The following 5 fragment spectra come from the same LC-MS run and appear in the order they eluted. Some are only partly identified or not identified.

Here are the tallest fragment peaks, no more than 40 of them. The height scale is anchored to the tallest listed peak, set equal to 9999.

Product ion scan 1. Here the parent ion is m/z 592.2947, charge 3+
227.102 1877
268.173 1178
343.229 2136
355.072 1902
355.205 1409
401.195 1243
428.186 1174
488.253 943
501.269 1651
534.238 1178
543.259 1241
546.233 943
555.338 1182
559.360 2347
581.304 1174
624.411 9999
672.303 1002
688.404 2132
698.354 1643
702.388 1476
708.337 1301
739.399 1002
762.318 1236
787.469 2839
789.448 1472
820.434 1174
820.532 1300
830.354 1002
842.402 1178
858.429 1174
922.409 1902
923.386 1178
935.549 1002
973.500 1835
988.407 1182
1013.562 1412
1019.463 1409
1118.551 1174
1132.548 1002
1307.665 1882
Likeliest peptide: ESGM[Oxidation]NLNPEVEGTLIR (90%)
Calculated mass: 1773.8567 Da; Error: +3.1 ppm; Order not shown by the fragments: E1-N7, P8-E9, G12-R16
Peak labels:
y5+: 559.360
y6+: 688.404
b7+: 762.318
y7+: 787.469
b9+: 988.407
y9+: 1013.562

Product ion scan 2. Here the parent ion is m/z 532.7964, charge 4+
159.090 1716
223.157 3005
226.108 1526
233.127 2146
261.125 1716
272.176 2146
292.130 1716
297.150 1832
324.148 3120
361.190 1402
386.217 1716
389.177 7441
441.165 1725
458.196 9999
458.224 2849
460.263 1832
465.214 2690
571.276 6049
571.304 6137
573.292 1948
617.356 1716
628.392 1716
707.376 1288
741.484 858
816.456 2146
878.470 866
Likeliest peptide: REGDLPPLWWHIVTRPR (90%)
Calculated mass: 2127.1490 Da; Error: +3.5 ppm; Order not shown by the fragments: R1-D4, P6-L8, W9-H11, V13-R15, P16-R17
Peak labels:
W immonium: 159.090
y2+: 272.176
b4-NH3+: 441.165
b4+: 458.196
b5+: 571.276
y5+: 628.392
y6+: 741.484
b8+: 878.470

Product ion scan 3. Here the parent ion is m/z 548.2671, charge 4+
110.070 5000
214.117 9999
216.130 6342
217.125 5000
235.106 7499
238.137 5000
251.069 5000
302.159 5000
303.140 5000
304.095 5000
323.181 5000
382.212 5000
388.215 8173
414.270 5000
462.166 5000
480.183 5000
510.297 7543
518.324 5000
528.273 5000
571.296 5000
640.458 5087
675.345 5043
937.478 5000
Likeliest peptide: NVVSQFVSSM[Oxidation]SASADVLAM[Oxidation]SK (60%); else none of these (40%)
Peak labels:
b2+: 214.117
b4-H2O+: 382.212
b5+: 528.273
b6+: 675.345
y9+: 937.478

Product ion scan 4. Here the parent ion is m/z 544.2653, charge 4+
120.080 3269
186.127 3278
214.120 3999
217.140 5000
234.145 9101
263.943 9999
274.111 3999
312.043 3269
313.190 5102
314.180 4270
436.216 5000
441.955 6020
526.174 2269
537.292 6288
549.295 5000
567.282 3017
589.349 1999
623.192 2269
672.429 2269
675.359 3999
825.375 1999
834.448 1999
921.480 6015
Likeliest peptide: NVVSQFVSSM[Oxidation]SASADVLAMSK (90%)
Calculated mass: 2173.0395 Da; Error: -3.4 ppm; Order not shown by the fragments: N1-V2, S4-F6, V7-A12, A14-M19, S20-K21
Peak labels:
F immonium: 120.080
a2+: 186.127
b2+: 214.120
y2+: 234.145
b3+: 313.190
b6+: 675.359
y8+: 834.448
y9+: 921.480

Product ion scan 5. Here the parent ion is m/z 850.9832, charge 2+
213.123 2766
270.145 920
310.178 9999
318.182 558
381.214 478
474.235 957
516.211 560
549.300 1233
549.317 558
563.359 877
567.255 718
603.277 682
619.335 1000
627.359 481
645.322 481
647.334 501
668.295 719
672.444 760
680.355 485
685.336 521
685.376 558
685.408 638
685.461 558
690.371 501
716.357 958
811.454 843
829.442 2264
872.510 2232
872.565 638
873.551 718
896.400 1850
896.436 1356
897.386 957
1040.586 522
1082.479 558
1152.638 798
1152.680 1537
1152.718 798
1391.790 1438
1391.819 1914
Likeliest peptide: IALTMDLAPLLPAAPPP (90%)
Calculated mass: 1699.9583 Da; Error: -3.8 ppm; Order not shown by the fragments: I1-D6, L7-A8, P9-L11, P12-A13
Peak labels:
y2+: 213.123
y3+: 310.178
y4+: 381.214
y6+: 549.300
b6+: 645.322
b8-H2O+: 811.454
b8+: 829.442
y9+: 872.510
b11+: 1152.680
b14+: 1391.790

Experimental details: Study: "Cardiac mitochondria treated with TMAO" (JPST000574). The material is from Mus musculus. Experimental condition: run type: fraction series; material: cardiac mitochondria; extract: SDS-PAGE in-gel tryptic digest. Protein cleavage by trypsin. For these measurements the instrument was TripleTOF 5600.